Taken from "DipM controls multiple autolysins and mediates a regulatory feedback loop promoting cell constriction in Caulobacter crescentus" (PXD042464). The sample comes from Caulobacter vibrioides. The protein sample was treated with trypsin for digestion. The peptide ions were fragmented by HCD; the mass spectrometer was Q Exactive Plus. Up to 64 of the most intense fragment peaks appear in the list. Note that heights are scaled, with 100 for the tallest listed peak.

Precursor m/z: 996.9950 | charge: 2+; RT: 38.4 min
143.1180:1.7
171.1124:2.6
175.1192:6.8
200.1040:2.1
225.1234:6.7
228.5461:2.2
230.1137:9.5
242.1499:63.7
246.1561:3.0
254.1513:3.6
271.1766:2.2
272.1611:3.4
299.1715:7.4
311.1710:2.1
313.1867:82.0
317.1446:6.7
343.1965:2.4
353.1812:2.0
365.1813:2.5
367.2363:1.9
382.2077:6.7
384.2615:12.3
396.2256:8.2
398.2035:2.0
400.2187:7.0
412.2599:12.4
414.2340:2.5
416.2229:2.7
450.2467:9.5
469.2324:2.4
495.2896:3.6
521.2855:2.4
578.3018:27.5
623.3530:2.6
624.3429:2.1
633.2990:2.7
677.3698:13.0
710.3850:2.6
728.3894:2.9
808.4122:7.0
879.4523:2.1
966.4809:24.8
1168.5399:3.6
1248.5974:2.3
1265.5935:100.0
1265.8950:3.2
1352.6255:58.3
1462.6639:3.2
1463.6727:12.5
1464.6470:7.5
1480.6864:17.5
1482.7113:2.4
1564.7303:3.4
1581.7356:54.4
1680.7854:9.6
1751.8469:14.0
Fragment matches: 143.1180 [int(AV-CO)], 171.1124 [int(AV)], 175.1192 [y1], 200.1040 [int(QA)], 225.1234 [b2-NH3], 230.1137 [int(TQ)], 242.1499 [b2], 246.1561 [y2], 254.1513 [int(AVT-H2O)], 272.1611 [int(AVT)], 299.1715 [int(QAV)], 313.1867 [b3], 317.1446 [int(TQS)], 384.2615 [a4], 400.2187 [int(QAVT)], 412.2599 [b4], 450.2467 [y4], 495.2896 [b5-H2O], 521.2855 [y5], 578.3018 [y6], 623.3530 [b6-H2O], 624.3429 [b6-NH3], 633.2990 [y13^2], 677.3698 [y7], 710.3850 [b7-H2O], 728.3894 [b7], 808.4122 [y8], 879.4523 [y9], 966.4809 [y10], 1168.5399 [y12], 1265.5935 [y13], 1352.6255 [y14], 1462.6639 [y15-H2O], 1463.6727 [y15-NH3], 1480.6864 [y15], 1581.7356 [y16], 1680.7854 [y17], 1751.8469 [y18]
Interpretation: LQAVTQSPSDSAMVGAGFAR
Posterior probability: 99%
Precursor mass error: +1.0 ppm
Intensity explained: 91%
Backbone bonds with an ion: 16 of 19
Protein match: Imidazolonepropionase-related amidohydrolase (CCNA_00302, A0A0H3C5L3)
Residues: 100-119
Measured neutral mass: 1991.975 Da
Order taken from the database: L1-Q2, S9-D10, G17-F18